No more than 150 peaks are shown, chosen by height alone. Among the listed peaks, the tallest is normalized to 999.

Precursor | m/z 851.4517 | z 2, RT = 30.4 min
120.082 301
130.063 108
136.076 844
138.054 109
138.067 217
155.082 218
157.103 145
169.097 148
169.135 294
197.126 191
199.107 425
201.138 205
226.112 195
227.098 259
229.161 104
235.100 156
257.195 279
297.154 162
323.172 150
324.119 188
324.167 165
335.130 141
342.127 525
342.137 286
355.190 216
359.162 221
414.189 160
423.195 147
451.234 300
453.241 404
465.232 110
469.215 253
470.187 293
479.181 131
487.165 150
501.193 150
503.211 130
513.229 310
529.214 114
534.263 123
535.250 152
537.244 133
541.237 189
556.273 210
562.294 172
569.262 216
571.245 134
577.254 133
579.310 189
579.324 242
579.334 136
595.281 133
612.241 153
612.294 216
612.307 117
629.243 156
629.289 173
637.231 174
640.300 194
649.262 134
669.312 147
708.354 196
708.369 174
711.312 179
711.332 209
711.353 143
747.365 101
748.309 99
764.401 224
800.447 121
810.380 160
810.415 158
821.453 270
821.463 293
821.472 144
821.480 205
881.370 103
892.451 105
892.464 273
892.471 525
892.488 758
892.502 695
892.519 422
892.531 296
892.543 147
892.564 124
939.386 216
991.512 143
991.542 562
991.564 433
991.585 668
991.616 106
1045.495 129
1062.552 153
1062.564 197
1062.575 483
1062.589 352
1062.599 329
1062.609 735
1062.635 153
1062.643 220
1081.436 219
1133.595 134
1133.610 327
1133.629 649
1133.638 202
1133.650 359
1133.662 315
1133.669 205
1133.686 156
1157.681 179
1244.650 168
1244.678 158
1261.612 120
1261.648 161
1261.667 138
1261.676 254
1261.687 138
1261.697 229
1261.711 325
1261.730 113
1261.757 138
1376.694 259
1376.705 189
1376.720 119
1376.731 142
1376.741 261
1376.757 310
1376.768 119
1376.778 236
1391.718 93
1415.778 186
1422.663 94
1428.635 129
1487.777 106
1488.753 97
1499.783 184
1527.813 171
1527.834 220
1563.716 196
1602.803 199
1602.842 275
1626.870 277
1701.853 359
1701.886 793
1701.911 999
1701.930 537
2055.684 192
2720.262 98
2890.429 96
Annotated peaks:
1701.886	precursor
892.488	y8
1133.629	y11
991.564	y9
1062.599	y10
120.082	imm. F
169.135	a2
470.187	int(PEDQ)
1626.870	b15
821.453	y7
579.324	y5
1261.697	y12
764.401	b14 2+
569.262	b5
711.332	b7
1602.803	y15
640.300	b6
197.126	b2
1376.705	y13
1499.783	a14
708.369	y6
562.294	y5-NH3
1527.813	b14
1244.650	y12-NH3
1261.648	b12-H2O
810.415	b8
423.195	b4-H2O
1487.777	y14-H2O
1488.753	y14-NH3
First choice: VPEDQAAVALERTFVG
How sure: high
Mods: none | Mass error: +9.1 ppm | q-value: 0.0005 | Protein: Agrin (AGRN, O00468) | Location: 1498-1513 | Measured neutral mass: 1700.889 Da | Order not fixed by the main ion series: R12-F14

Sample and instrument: The sample analysed here came from Homo sapiens. Recorded for this sample: run type: fraction series; strain: IHW09090; material: HLA-homozygous B lymphoblastoid cells; medium: RPMI with 15% fetal bovine serum and sodium pyruvate; extract: HLA-DQ-bound peptides (SPVL3 antibody affinity eluate); fraction: RP-HPLC fraction 24. No protease digestion was performed before the peptides were measured. The experiment used TripleTOF 5600 as its mass spectrometer.